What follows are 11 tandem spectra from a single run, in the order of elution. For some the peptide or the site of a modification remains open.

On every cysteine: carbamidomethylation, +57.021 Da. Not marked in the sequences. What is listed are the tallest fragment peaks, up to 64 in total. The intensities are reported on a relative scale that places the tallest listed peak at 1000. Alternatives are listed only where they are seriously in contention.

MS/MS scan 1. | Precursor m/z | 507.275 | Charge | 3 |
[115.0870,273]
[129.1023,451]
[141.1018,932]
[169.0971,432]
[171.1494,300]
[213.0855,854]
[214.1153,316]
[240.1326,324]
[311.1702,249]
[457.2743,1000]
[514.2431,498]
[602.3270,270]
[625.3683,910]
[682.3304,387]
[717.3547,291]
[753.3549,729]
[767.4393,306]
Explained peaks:
457.2743  y5
625.3683  y7 +PA
767.4393  y9 +AA
514.2431  b4
682.3304  b6 +PA
129.1023  y1-H2O
240.1326  PAA internal
311.1702  PAAA internal
Match: RMPEPAAAAPAPAAAK, very likely
Modified residues: none
Calculated mass: 1518.7977 Da
Bond coverage: 5 of 15

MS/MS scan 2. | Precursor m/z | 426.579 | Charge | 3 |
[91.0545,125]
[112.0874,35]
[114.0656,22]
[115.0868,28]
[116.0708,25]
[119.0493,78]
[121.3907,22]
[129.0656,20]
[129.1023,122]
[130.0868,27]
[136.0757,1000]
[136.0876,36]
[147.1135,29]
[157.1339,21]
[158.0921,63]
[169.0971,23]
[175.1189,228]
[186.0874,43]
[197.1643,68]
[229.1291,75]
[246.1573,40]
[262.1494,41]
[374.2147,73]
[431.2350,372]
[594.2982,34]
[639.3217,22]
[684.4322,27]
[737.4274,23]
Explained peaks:
175.1189  y1 +R
246.1573  y2 +A
374.2147  y4 +GA
431.2350  y5 +G
594.2982  y6 +Y
684.4322  b6
158.0921  y1-NH3
229.1291  y2-NH3
129.0656  GA internal
186.0874  GGA internal
112.0874  immonium R-NH3
136.0757  immonium Y
Match: KIIIDTYGGAAR, very likely
Modified residues: none
Calculated mass: 1276.7139 Da
Bond coverage: 5 of 11

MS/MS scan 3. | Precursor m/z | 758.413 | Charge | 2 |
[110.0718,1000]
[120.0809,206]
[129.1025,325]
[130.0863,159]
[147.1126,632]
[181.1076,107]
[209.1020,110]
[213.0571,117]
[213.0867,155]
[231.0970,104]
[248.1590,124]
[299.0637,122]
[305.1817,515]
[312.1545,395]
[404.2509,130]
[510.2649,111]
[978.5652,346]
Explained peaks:
147.1126  y1 +K
248.1590  y2 +T
305.1817  y3 +G
404.2509  y4 +V
978.5652  y10
231.0970  b2 +ET
129.1025  y1-H2O
130.0863  y1-NH3
213.0867  b2-H2O
312.1545  b3-H2O
181.1076  AH-CO internal
209.1020  AH internal
110.0718  immonium H
120.0809  immonium F
Match: ETVAHGGTVLFVGTK, very likely
Modified residues: none
Calculated mass: 1514.8093 Da
Bond coverage: 6 of 14

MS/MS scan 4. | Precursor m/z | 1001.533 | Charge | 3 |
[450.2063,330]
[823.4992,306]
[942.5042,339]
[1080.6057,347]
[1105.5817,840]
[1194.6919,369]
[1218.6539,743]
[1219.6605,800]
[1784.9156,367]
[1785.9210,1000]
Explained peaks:
823.4992  y7
1080.6057  y9 +QE
1784.9156  y16
942.5042  b9
1105.5817  b10 +Y
1218.6539  b11 +I
1219.6605  b11 isotope
Match: LRNGTEVTAYIPGEGHNLQEHSLVLVR, toss-up

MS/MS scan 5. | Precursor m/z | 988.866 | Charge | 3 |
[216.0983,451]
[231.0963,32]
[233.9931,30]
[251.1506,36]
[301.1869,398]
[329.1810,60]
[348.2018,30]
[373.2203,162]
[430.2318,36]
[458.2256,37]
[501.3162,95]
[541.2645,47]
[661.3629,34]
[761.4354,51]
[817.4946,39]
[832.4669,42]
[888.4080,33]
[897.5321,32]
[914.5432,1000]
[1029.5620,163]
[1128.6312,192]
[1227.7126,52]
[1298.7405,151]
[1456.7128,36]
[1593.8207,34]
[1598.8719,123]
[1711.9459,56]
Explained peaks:
373.2203  y3 +PTR
501.3162  y4 +K
817.4946  y7 +STK
914.5432  y8 +P
1029.5620  y9 +D
1128.6312  y10 +V
1227.7126  y11 +V
1298.7405  y12 +A
1598.8719  y15 +SNV
1711.9459  y16 +I
216.0983  b3 +TGG
329.1810  b4 +I
458.2256  b5 +E
897.5321  y8-NH3
541.2645  b6-H2O
888.4080  b9-H2O
301.1869  a4
430.2318  a5
231.0963  ET internal
251.1506  IH internal
348.2018  PIH internal
Match: TGGIETFEAPIHISNVAVVDPSTKKPTR, very likely
Modified residues: none
Calculated mass: 2963.5716 Da
Bond coverage: 13 of 27

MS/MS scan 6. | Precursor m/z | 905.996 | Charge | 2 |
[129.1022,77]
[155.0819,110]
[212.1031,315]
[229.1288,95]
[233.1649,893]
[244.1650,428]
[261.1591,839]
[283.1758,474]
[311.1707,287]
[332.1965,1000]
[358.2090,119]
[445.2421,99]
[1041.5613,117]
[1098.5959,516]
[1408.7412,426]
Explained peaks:
244.1650  y2 +PK
358.2090  y3 +N
445.2421  y4 +S
1041.5613  y11
1098.5959  y12 +G
1408.7412  y16
261.1591  b2 +FI
332.1965  b3 +A
129.1022  y1-H2O
233.1649  a2
155.0819  PG internal
212.1031  NP internal
311.1707  PGGV internal
Match: FIAAPGGVGGLGNAALSNPK, very likely
Modified residues: none
Calculated mass: 1809.9737 Da
Bond coverage: 8 of 19

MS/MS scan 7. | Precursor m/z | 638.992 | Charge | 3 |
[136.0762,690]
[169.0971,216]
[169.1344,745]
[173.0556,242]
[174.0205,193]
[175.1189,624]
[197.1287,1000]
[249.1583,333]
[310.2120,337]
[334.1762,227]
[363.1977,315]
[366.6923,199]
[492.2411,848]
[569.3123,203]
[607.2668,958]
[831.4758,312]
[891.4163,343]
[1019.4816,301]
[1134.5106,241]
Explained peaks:
175.1189  y1 +R
363.1977  y3 +ST
492.2411  y4 +E
607.2668  y5 +D
891.4163  y8 +GNL
1019.4816  y10 +GA
1134.5106  y11 +D
569.3123  b6
169.0971  AP internal
169.1344  PV-CO internal
173.0556  DG internal
197.1287  PV internal
310.2120  PVL internal
Match: MGAPVLLVDGAGNLDESTR, very likely
Modified residues: none
Calculated mass: 1913.9517 Da
Bond coverage: 8 of 18

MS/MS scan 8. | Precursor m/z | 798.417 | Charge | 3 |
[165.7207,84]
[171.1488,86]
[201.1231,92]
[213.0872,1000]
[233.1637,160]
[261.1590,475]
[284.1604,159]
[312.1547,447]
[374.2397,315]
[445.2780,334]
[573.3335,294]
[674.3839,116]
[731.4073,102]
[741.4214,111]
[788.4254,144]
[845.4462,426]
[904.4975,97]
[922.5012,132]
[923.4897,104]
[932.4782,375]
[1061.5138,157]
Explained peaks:
374.2397  y3 +NIK
445.2780  y4 +A
573.3335  y6 +GA
674.3839  y7 +T
731.4073  y8 +G
788.4254  y9 +G
845.4462  y10 +G
932.4782  y11 +S
1061.5138  y12 +E
261.1590  b2 +FL
922.5012  b8
741.4214  b7-H2O
904.4975  b8-H2O
233.1637  a2
213.0872  PD internal
312.1547  PDV internal
Match: FLVQGTLYPDVVESGGGTGAANIK, very likely
Modified residues: none
Calculated mass: 2392.2274 Da
Bond coverage: 11 of 23

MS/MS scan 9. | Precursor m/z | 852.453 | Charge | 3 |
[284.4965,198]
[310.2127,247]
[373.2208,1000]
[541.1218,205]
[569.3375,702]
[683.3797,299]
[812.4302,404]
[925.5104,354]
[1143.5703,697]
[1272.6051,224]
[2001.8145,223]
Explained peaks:
373.2208  y3 +PTR
569.3375  y5 +PV
683.3797  y6 +N
812.4302  y7 +E
925.5104  y8 +I
1143.5703  y10 +SM
1272.6051  y11 +E
310.2127  PVI internal
Match: MAKPVIVATQMLESMIENPVPTR, very likely
Modified residues: none
Calculated mass: 2554.3321 Da
Bond coverage: 7 of 22

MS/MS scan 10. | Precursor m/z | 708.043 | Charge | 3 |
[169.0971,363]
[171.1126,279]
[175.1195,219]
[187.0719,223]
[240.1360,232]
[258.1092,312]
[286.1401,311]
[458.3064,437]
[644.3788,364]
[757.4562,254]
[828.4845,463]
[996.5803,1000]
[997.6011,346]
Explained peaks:
175.1195  y1 +R
458.3064  y4 +LGL
644.3788  y6 +AD
757.4562  y7 +L
828.4845  y8 +A
996.5803  y10 +PA
171.1126  b2 +GL
286.1401  b3 +D
169.0971  PA internal
187.0719  DA internal
240.1360  PAA internal
258.1092  ADA internal
Match: GLDADAIAAAAADPAALADLGLR, very likely
Modified residues: none
Calculated mass: 2121.1066 Da
Bond coverage: 8 of 22

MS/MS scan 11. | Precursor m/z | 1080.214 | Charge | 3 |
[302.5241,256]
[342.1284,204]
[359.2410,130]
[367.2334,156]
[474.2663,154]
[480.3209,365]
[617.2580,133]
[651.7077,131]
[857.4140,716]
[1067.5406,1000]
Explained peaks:
359.2410  y3 +AIR
474.2663  y4 +D
857.4140  y8
1067.5406  y10 +PI
480.3209  b5
342.1284  PDE internal
367.2334  GIPV internal
617.2580  PDEFQ internal
Match: LGIPVIGILDTNADPDEFQYPIPGNDDAIR, toss-up

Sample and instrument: The biological material was derived from Microbacterium sp. LEw-1055. Sample details: strain: Viu22. Proteolysis was carried out with trypsin. The data come from Q Exactive HF.